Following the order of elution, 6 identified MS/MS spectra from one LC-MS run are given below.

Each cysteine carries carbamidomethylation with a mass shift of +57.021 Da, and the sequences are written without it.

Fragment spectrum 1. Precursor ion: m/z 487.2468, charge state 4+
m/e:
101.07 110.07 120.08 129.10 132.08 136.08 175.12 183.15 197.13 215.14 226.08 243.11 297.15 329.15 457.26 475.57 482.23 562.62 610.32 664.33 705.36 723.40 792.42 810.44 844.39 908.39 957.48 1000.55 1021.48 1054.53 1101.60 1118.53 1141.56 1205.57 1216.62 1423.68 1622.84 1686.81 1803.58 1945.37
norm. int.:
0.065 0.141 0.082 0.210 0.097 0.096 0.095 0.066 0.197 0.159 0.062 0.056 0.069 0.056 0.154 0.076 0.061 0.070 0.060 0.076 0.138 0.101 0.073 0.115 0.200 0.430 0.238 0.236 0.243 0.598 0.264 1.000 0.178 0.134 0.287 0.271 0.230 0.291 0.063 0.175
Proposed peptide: ELQEKLSPLGEEM[Oxidation]RDR (good)
Theoretical neutral mass: 1944.9575 Da; Observed mass: 1944.958 Da
Peak assignments: {"175.12": "y1", "297.15": "y4++", "908.39": "y7", "1021.48": "y8", "1118.53": "y9", "1205.57": "y10", "844.39": "y7-CH4SO", "957.48": "y8-CH4SO", "1054.53": "y9-CH4SO", "1141.56": "y10-CH4SO", "1686.81": "y14-NH3", "482.23": "b4-H2O", "610.32": "b5-H2O", "723.40": "b6-H2O", "810.44": "b7-H2O", "215.14": "a2", "101.07": "imm. Q"}

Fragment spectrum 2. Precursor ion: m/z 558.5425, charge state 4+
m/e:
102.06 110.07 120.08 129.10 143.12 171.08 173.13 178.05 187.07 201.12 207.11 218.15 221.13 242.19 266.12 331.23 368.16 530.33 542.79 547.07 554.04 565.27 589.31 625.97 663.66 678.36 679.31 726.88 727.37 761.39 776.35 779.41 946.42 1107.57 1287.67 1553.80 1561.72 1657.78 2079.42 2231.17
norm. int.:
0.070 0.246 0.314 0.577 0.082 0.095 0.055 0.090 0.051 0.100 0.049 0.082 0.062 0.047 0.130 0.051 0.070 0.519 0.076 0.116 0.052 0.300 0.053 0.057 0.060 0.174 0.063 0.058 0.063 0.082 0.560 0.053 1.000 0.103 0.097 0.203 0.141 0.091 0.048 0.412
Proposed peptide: HQLEGLTFQM[Oxidation]KKNAEELKA (good)
Theoretical neutral mass: 2230.1416 Da; Observed mass: 2230.141 Da
Peak assignments: {"218.15": "y2", "331.23": "y3", "589.31": "y5", "726.88": "y12++", "1553.80": "y13", "266.12": "b2", "565.27": "b5", "678.36": "b6", "779.41": "b7", "201.12": "y2-NH3", "1287.67": "y11-H2O", "761.39": "b7-H2O", "554.04": "precursor-H2O++++", "102.06": "imm. E", "110.07": "imm. H", "120.08": "imm. F"}

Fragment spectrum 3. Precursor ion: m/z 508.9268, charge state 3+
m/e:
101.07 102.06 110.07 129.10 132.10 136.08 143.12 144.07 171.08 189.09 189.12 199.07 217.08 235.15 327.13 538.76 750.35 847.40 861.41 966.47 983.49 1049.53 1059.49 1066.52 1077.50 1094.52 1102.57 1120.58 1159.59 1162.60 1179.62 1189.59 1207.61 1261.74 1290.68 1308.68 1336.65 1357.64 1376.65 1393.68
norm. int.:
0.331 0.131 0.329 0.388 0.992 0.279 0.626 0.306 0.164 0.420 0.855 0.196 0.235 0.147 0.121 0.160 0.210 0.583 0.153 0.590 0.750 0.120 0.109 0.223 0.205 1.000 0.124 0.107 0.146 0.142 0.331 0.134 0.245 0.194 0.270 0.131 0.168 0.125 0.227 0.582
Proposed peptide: DTQEKLNHQLEGL (firm)
Theoretical neutral mass: 1523.7580 Da; Observed mass: 1523.759 Da
Peak assignments: {"132.10": "y1", "189.12": "y2", "1308.68": "y11", "217.08": "b2", "966.47": "b8", "1094.52": "b9", "1207.61": "b10", "1336.65": "b11", "1393.68": "b12", "1290.68": "y11-H2O", "199.07": "b2-H2O", "327.13": "b3-H2O", "1077.50": "b9-NH3", "538.76": "b9-H2O++", "1189.59": "b10-H2O", "1376.65": "b12-NH3", "189.09": "a2", "1179.62": "a10", "101.07": "imm. Q", "102.06": "imm. E", "110.07": "imm. H"}

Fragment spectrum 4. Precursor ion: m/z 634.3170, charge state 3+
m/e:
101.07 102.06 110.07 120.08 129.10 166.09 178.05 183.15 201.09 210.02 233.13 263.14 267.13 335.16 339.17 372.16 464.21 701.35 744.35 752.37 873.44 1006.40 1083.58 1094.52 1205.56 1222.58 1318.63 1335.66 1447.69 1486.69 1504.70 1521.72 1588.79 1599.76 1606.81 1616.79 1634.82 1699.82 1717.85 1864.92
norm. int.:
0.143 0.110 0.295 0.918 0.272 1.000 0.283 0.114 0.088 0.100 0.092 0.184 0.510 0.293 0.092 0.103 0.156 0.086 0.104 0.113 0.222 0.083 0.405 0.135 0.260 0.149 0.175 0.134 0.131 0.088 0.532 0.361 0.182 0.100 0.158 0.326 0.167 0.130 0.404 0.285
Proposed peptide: QDTQEKLNHQLEGLTF (good)
Theoretical neutral mass: 1899.9327 Da; Observed mass: 1899.929 Da
Peak assignments: {"166.09": "y1", "267.13": "y2", "1094.52": "b9", "1222.58": "b10", "1335.66": "b11", "1521.72": "b13", "1634.82": "b14", "1205.56": "b10-NH3", "1318.63": "b11-NH3", "1447.69": "b12-NH3", "1504.70": "b13-NH3", "752.37": "b13-H2O++", "1616.79": "b14-H2O", "1717.85": "b15-H2O", "101.07": "a1", "1606.81": "a14", "102.06": "imm. E", "110.07": "imm. H", "120.08": "imm. F"}

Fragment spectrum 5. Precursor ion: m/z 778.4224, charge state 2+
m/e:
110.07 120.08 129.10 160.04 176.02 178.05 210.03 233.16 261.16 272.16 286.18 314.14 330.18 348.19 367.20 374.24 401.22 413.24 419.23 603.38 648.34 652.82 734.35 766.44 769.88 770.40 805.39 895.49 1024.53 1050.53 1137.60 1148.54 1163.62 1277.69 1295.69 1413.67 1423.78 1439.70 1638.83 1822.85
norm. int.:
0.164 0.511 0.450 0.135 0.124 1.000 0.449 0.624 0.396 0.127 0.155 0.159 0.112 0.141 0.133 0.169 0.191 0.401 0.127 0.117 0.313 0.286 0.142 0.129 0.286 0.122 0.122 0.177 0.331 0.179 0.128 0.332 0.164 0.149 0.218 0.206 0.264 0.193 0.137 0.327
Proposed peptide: FLSALEEYTKKLN (firm)
Theoretical neutral mass: 1554.8294 Da; Observed mass: 1554.830 Da
Peak assignments: {"374.24": "y3", "603.38": "y5", "766.44": "y6", "895.49": "y7", "1024.53": "y8", "1137.60": "y9", "1295.69": "y11", "648.34": "y11++", "261.16": "b2", "348.19": "b3", "419.23": "b4", "1423.78": "b12", "1277.69": "y11-H2O", "330.18": "b3-H2O", "401.22": "b4-H2O", "233.16": "a2", "272.16": "internal-LSA", "120.08": "imm. F"}

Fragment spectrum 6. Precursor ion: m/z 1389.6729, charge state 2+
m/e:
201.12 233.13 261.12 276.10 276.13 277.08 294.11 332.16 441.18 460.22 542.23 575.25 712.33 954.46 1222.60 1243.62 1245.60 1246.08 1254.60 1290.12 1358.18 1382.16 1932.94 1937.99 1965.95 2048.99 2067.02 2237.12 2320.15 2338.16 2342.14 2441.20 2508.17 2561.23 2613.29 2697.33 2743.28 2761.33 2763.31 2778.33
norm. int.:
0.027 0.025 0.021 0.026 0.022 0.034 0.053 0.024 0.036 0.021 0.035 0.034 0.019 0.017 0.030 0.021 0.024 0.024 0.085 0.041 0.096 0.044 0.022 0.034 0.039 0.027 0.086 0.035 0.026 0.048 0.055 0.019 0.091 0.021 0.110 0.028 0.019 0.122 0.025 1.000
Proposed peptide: SLAPYAQDTQEKLNHQLEGLTFQM[Oxidation] (good)
Theoretical neutral mass: 2777.3330 Da; Observed mass: 2777.331 Da
Peak assignments: {"294.11": "y2", "441.18": "y3", "542.23": "y4", "712.33": "y6", "954.46": "y8", "1932.94": "y16", "201.12": "b2", "2067.02": "b18", "2237.12": "b20", "2338.16": "b21", "2613.29": "b23", "276.10": "y2-H2O", "277.08": "y2-NH3", "2048.99": "b18-H2O", "2320.15": "b21-H2O", "2778.33": "precursor", "332.16": "internal-APY", "460.22": "internal-PYAQ", "575.25": "internal-PYAQD"}

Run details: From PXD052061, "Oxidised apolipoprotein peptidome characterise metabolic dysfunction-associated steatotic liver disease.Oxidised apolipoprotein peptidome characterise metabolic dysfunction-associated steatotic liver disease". Material from Homo sapiens was analysed. Sample details: material: serum. No enzymatic digestion preceded the measurement of these peptides. Data acquired on Q Exactive.